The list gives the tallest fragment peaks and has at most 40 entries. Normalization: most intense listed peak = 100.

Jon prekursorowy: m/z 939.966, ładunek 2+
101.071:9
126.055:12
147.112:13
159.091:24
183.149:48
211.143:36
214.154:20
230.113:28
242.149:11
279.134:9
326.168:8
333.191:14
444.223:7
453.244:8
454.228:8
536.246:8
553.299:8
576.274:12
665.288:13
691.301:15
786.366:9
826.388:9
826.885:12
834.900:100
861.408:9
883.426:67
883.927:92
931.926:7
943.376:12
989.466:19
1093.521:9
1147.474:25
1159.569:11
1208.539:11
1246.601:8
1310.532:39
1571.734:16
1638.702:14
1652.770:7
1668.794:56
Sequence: LPPPNNSGIGAAVDDQWK (very likely)
Calculated mass: 1877.9272 Da | Explained intensity: 71% | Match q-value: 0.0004 | Measured neutral mass: 1877.917 Da | Stretches of unproven order: P4-N6, G8-I9, G10-A11, A12-V13, D15-Q16
Ions assigned: {"imm Q": 101.071, "y1": 147.112, "imm W": 159.091, "a2": 183.149, "b2": 211.143, "int. IGA": 242.149, "y2": 333.191, "y3-NH3": 444.223, "y4": 576.274, "y5": 691.301, "y15^2": 786.366, "y16-NH3^2": 826.388, "y16-NH3^2 isotope": 826.885, "y16^2": 834.900, "y7": 861.408, "y17^2": 883.426, "y17^2 isotope": 883.927, "y9": 989.466, "y11": 1159.569, "y12": 1246.601, "y15": 1571.734, "y16": 1668.794}

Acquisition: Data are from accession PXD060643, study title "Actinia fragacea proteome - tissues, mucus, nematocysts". Taxonomy: Actinia fragacea. Sample details: material: nematocysts; extract: SDT buffer protein extract, trypsin digest. The peptides result from digestion with trypsin. The instrument used was Q Exactive HF.